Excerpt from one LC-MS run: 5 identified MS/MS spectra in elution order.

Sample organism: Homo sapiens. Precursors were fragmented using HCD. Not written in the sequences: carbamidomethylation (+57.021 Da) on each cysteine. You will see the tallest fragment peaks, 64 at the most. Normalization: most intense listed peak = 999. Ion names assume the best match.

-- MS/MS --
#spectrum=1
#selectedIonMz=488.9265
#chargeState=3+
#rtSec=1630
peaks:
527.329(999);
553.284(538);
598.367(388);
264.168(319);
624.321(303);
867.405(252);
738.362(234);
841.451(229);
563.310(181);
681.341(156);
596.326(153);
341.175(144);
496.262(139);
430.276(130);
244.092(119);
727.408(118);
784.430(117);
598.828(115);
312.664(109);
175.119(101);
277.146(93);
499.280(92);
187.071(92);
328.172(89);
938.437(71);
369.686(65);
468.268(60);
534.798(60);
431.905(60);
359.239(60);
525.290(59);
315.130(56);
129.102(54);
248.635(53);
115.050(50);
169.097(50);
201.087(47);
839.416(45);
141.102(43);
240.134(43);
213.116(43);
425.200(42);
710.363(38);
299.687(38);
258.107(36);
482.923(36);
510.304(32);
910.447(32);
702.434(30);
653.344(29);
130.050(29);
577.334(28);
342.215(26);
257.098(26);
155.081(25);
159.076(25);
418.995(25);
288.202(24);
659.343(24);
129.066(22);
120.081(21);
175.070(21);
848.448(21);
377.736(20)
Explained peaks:
- 175.119: y_1
- 288.202: y_2
- 359.239: y_3
- 430.276: y_4
- 527.329: y_5
- 264.168: y_5++
- 598.367: y_6
- 299.687: y_6++
- 727.408: y_7
- 784.430: y_8
- 841.451: y_9
- 328.172: b_4
- 213.116: b_5++
- 496.262: b_6
- 248.635: b_6++
- 553.284: b_7
- 277.146: b_7++
- 624.321: b_8
- 312.664: b_8++
- 681.341: b_9
- 341.175: b_9++
- 738.362: b_10
- 369.686: b_10++
- 867.405: b_11
- 938.437: b_12
- 342.215: y_3-NH3
- 510.304: y_5-NH3
- 425.200: b_11-H2O++
- 468.268: a_6
- 525.290: a_7
- 596.326: a_8
- 653.344: a_9
- 710.363: a_10
- 839.416: a_11
- 910.447: a_12
- 482.923: precursor-H2O+++
- 115.050: int GG
- 129.066: int AG
- 141.102: int PA-CO
- 155.081: int GP
- 159.076: int GE-CO
- 169.097: int PA
- 187.071: int GE
- 201.087: int EA
- 240.134: int APA
- 244.092: int GGE
- 258.107: int GEA
- 315.130: int AGGE
Proposed sequence: RGGGPAGAGGEAPAALR (high, 99%)
Precursor error: -1.1 ppm | Organism: Homo sapiens | Residues whose order the peaks leave open: R1-G4

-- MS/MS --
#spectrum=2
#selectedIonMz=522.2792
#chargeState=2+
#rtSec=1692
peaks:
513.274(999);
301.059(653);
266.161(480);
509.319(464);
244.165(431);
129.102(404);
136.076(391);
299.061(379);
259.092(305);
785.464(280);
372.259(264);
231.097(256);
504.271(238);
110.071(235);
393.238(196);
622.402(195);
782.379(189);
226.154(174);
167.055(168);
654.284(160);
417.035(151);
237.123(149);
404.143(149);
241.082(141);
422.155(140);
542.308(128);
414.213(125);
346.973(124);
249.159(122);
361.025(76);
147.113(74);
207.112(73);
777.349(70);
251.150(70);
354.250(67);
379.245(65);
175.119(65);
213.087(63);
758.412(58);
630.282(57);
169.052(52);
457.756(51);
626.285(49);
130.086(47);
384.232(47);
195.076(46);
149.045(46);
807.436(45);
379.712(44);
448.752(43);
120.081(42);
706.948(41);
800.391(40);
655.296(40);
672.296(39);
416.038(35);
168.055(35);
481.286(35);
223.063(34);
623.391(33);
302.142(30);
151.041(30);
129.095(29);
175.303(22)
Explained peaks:
- 147.113: y_1
- 244.165: y_2
- 372.259: y_3
- 509.319: y_4
- 622.402: y_5
- 785.464: y_6
- 393.238: y_6++
- 457.756: y_7++
- 259.092: b_2
- 422.155: b_3
- 672.296: b_5
- 800.391: b_6
- 129.102: y_1-H2O
- 130.086: y_1-NH3
- 226.154: y_2-H2O
- 354.250: y_3-H2O
- 448.752: y_7-H2O++
- 241.082: b_2-H2O
- 404.143: b_3-H2O
- 654.284: b_5-H2O
- 782.379: b_6-H2O
- 231.097: a_2
- 513.274: precursor-H2O++
- 251.150: int IH
- 266.161: int HK
- 379.245: int IHK
- 414.213: int YIH
- 542.308: int YIHK
- 110.071: imm. H
- 136.076: imm. Y
Proposed sequence: EEYIHKPK (high, 99%)
Precursor error: -0.9 ppm | Organism: Homo sapiens | Residues whose order the peaks leave open: none

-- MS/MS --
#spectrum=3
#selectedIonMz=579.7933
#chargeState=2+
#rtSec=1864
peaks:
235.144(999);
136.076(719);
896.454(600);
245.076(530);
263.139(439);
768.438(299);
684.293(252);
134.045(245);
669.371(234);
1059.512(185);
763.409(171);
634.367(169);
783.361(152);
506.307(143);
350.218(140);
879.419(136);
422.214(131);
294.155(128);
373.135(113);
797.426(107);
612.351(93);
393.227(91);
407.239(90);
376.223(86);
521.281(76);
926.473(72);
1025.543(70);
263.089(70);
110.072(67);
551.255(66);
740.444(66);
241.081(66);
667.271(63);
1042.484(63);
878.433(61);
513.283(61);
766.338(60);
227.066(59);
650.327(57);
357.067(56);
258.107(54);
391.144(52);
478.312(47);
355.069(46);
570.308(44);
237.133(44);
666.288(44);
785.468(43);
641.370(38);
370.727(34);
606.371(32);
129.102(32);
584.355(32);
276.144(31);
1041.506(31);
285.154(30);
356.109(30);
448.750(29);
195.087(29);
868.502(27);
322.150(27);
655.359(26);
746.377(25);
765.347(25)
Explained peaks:
- 134.045: y_1
- 263.089: y_2
- 391.144: y_3
- 684.293: y_6
- 783.361: y_7
- 896.454: y_8
- 1059.512: y_9
- 263.139: b_2
- 376.223: b_3
- 612.351: b_5
- 669.371: b_6
- 768.438: b_7
- 448.750: b_8++
- 1025.543: b_9
- 245.076: y_2-H2O
- 373.135: y_3-H2O
- 666.288: y_6-H2O
- 667.271: y_6-NH3
- 765.347: y_7-H2O
- 766.338: y_7-NH3
- 878.433: y_8-H2O
- 879.419: y_8-NH3
- 1041.506: y_9-H2O
- 1042.484: y_9-NH3
- 235.144: a_2
- 584.355: a_5
- 740.444: a_7
- 195.087: int HG
- 237.133: int VH
- 258.107: int QE
- 285.154: int GVQ
- 294.155: int VHG
- 350.218: int IVH
- 393.227: int VHGV
- 407.239: int IVHG
- 422.214: int HGVQ
- 513.283: int YIVH
- 110.072: imm. H
- 136.076: imm. Y
Proposed sequence: VYIVHGVQED (high, 99%)
Precursor error: +0.3 ppm | Organism: Homo sapiens | Residues whose order the peaks leave open: none

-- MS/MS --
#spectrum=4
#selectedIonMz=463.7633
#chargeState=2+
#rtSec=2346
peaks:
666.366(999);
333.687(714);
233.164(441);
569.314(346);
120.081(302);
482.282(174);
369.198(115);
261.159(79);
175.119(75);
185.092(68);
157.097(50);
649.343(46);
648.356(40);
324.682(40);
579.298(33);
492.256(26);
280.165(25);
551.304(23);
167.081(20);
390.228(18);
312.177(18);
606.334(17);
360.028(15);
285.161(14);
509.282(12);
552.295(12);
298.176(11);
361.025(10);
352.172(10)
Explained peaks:
- 175.119: y_1
- 312.177: y_2
- 369.198: y_3
- 482.282: y_4
- 569.314: y_5
- 285.161: y_5++
- 666.366: y_6
- 333.687: y_6++
- 390.228: y_7++
- 261.159: b_2
- 352.172: y_3-NH3
- 551.304: y_5-H2O
- 648.356: y_6-H2O
- 649.343: y_6-NH3
- 324.682: y_6-H2O++
- 233.164: a_2
- 157.097: int PS-CO
- 167.081: int PS-H2O
- 185.092: int PS
- 280.165: int LPS-H2O
- 298.176: int LPS
- 492.256: int PSLGH
- 120.081: imm. F
Proposed sequence: FLPSLGHR (high, 99%)
Precursor error: -1.4 ppm | Organism: Homo sapiens | Residues whose order the peaks leave open: none

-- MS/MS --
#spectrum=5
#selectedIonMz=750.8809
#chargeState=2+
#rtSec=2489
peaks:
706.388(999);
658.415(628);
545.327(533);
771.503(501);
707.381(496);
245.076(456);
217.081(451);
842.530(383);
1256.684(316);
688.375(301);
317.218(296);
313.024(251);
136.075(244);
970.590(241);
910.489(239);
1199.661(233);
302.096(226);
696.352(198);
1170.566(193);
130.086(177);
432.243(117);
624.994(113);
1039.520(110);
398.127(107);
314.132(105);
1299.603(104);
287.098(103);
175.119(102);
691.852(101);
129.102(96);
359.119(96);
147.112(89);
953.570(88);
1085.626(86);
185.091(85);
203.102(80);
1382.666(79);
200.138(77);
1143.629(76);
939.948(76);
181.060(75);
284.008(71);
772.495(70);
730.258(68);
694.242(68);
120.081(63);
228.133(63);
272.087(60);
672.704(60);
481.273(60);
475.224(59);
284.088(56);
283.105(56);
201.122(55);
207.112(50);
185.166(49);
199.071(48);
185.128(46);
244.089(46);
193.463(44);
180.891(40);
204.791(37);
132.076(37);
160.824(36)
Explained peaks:
- 147.112: y_1
- 317.218: y_3
- 432.243: y_4
- 545.327: y_5
- 658.415: y_6
- 771.503: y_7
- 842.530: y_8
- 970.590: y_9
- 1085.626: y_10
- 1199.661: y_12
- 1256.684: y_13
- 245.076: b_2
- 302.096: b_3
- 359.119: b_4
- 730.258: b_8
- 129.102: y_1-H2O
- 130.086: y_1-NH3
- 953.570: y_9-NH3
- 284.088: b_3-H2O
- 398.127: b_5-H2O
- 217.081: a_2
- 185.128: int AI
- 287.098: int GGGD
Proposed sequence: DEGGGDQAIILDGIK (high, 99%)
Precursor error: +0.3 ppm | Organism: Homo sapiens | Residues whose order the peaks leave open: D1-E2, G13-I14